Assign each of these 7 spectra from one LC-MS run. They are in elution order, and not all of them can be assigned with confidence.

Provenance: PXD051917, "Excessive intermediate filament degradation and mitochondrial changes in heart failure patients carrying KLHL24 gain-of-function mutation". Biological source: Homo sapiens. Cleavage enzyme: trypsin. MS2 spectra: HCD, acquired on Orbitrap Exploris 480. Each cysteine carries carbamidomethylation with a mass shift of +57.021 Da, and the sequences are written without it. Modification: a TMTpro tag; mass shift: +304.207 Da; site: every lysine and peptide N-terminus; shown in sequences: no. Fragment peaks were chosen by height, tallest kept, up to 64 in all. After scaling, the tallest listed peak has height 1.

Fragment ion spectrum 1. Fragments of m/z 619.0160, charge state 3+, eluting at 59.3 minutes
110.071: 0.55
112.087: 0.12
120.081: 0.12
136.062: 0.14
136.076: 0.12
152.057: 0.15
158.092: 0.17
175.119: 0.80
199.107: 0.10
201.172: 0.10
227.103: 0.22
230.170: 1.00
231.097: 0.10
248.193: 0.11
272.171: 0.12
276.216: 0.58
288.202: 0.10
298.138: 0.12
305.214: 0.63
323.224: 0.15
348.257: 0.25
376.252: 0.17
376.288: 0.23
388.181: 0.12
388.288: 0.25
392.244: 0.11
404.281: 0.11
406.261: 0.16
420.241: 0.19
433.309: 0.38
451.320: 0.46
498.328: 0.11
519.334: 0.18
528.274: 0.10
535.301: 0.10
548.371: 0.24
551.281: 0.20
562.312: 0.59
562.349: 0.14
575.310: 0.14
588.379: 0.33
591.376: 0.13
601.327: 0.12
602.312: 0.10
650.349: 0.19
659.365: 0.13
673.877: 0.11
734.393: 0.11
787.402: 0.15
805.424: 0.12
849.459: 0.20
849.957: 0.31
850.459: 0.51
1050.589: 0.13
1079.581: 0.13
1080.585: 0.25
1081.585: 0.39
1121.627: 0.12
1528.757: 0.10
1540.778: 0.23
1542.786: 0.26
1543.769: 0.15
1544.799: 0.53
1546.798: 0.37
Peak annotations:
- 451.320: y1 +K
- 548.371: y2 +P
- 1050.589: y7
- 1121.627: y8 +A
- 406.261: b1 +T
- 535.301: b2 +E
- 734.393: b4 +AQ
- 805.424: b5 +A
- 112.087: R-NH3 immonium
- 305.214: cleaved tag
Ranked matches:
1) TEAQAMSGARPK (confidence 0.90)

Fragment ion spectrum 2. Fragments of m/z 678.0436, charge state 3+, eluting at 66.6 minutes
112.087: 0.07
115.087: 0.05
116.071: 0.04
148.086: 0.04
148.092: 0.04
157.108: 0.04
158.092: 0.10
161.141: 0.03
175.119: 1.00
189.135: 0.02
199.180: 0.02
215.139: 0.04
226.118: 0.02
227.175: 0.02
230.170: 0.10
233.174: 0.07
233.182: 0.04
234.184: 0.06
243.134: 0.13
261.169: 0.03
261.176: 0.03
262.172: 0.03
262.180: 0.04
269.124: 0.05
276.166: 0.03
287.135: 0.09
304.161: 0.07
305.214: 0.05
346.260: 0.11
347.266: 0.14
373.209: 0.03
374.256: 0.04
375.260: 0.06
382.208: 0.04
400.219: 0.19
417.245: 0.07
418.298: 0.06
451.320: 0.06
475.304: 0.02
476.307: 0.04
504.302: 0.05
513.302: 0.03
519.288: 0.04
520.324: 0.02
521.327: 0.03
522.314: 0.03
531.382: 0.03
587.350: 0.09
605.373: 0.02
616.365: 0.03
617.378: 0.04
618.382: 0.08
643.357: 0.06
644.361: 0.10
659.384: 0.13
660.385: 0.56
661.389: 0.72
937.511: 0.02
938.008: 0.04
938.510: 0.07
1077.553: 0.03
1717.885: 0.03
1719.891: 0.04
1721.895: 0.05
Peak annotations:
- 175.119: y1 +R
- 519.288: y5
- 643.357: b7 2+
- 157.108: y1-H2O
- 158.092: y1-NH3
- 112.087: R-NH3 immonium
- 305.214: cleaved tag
Ranked matches:
1) SKESGSTLDLSGSR (confidence 0.60)

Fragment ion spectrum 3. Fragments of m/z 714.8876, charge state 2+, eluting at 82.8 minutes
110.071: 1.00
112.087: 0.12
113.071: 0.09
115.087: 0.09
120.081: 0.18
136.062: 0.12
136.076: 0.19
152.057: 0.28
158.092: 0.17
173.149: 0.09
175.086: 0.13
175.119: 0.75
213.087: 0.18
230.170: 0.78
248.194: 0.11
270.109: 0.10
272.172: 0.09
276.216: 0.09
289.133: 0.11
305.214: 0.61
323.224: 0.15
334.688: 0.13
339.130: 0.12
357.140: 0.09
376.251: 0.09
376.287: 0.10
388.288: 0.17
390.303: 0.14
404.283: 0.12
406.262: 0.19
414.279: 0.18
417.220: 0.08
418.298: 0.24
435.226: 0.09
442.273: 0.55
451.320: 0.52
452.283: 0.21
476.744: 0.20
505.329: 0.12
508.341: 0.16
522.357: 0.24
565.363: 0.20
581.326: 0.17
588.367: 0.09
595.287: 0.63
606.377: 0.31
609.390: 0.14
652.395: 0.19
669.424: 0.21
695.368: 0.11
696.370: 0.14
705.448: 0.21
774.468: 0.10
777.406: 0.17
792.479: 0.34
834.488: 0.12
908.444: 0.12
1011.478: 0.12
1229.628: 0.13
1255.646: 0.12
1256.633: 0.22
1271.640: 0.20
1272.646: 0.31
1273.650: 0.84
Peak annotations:
- 175.119: y1 +R
- 595.287: y5
- 1011.478: y9
- 418.298: b1 +I
- 606.377: b3 +TS
- 834.488: b5 +LD
- 158.092: y1-NH3
- 289.133: y2-NH3
- 588.367: b3-H2O
- 390.303: a1
- 112.087: R-NH3 immonium
- 305.214: cleaved tag
Ranked matches:
1) ITSLDTSTMR (confidence 0.90)

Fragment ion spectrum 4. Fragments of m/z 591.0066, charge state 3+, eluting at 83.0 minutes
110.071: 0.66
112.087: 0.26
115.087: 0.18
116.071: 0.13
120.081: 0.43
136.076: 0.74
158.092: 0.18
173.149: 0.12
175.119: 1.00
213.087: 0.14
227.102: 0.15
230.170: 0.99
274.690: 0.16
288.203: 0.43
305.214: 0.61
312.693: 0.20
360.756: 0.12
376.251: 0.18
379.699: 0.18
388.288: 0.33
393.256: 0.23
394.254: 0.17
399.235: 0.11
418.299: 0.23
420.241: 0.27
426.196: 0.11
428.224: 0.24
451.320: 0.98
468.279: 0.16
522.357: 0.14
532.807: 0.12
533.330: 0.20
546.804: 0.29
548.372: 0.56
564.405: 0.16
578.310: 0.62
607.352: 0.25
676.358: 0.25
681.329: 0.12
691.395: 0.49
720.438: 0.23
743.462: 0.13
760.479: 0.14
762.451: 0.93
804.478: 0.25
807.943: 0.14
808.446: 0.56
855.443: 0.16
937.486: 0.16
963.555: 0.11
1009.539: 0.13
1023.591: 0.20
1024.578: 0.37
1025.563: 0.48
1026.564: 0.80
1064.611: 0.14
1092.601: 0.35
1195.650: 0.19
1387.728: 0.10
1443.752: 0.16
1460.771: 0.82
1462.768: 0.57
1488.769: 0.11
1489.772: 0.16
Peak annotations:
- 451.320: y1 +K
- 548.372: y2 +P
- 274.690: y2 2+
- 468.279: b1 +Y
- 312.693: b2 2+ +R
- 963.555: b5 +IPE
- 1092.601: b6 +E
- 546.804: b6 2+
- 607.352: b2-NH3
- 720.438: b3-NH3
- 1064.611: a6
- 112.087: R-NH3 immonium
- 136.076: Y immonium
- 305.214: cleaved tag
Ranked matches:
1) YRIPEEMPK (confidence 0.99)

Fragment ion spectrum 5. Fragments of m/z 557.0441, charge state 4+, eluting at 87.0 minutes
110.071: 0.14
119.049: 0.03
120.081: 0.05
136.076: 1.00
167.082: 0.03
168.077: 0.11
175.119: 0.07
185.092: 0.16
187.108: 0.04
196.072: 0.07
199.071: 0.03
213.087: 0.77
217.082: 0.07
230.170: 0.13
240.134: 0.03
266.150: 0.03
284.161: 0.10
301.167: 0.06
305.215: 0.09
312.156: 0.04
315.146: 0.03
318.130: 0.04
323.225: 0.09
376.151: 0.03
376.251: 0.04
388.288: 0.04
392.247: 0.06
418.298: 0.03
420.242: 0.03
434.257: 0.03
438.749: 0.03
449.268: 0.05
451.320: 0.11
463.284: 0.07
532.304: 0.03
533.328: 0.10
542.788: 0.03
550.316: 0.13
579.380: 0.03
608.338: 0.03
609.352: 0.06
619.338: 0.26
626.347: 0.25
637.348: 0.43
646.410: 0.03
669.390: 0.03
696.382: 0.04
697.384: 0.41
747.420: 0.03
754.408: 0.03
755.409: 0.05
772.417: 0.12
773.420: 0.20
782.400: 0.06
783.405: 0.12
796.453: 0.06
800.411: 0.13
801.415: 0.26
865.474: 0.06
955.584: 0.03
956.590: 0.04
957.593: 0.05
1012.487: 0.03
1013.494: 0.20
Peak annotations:
- 175.119: y1 +R
- 418.298: b1 +I
- 533.328: b2 +D
- 696.382: b3 +Y
- 136.076: Y immonium
- 305.215: cleaved tag
Ranked matches:
1) IDYGEYMDKNNVR (confidence 0.45)

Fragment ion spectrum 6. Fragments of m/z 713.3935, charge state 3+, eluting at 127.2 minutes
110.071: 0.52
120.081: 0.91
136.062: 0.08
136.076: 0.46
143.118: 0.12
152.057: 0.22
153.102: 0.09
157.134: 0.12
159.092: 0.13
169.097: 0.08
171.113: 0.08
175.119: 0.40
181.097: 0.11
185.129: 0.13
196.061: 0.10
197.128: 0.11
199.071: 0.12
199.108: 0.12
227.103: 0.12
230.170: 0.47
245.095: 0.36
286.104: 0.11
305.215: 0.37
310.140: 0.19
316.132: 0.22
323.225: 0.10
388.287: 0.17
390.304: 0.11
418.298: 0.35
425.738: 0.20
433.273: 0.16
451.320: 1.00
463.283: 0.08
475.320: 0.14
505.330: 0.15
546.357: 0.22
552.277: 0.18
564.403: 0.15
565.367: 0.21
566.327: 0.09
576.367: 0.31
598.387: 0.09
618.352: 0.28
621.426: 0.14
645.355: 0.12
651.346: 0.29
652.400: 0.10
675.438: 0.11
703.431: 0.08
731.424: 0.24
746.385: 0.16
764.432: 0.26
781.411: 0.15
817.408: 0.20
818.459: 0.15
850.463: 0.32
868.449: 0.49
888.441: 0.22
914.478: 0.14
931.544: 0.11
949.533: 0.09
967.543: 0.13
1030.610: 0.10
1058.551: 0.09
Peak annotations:
- 175.119: y1 +R
- 645.355: y5
- 817.408: y7 +GD
- 888.441: y8 +A
- 1058.551: y10 +AV
- 565.367: b2 +FL
- 652.400: b3 +S
- 967.543: b6 +ESV
- 850.463: b5-H2O
- 949.533: b6-H2O
- 120.081: F immonium
- 305.215: cleaved tag
Ranked matches:
1) FLSESVLAVAGDEEVIR (confidence 0.95)

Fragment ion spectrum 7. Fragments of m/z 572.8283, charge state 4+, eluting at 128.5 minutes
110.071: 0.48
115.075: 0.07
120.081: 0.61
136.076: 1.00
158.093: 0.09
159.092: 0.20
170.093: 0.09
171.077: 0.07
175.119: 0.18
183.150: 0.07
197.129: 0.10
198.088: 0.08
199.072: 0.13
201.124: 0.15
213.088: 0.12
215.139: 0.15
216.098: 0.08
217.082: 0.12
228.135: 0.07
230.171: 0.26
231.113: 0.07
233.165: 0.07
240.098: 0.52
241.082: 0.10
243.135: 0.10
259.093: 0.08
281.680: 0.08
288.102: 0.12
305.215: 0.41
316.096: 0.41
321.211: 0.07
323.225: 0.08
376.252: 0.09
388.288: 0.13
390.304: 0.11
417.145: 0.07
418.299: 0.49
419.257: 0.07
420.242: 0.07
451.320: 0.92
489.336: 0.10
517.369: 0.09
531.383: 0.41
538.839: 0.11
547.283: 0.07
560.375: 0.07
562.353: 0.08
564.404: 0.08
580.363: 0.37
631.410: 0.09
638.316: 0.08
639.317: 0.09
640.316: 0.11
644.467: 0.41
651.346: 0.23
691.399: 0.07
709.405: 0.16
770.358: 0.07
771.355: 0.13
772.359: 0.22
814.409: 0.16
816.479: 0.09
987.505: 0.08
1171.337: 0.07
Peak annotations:
- 451.320: y1 +K
- 580.363: y2 +E
- 709.405: y3 +E
- 418.299: b1 +L
- 531.383: b2 +L
- 644.467: b3 +L
- 562.353: y2-H2O
- 281.680: y2-H2O 2+
- 691.399: y3-H2O
- 814.409: y11-NH3 2+
- 390.304: a1
- 136.076: Y immonium
- 305.215: cleaved tag
Ranked matches:
1) LLLYDTVQSELEEK (confidence 0.90)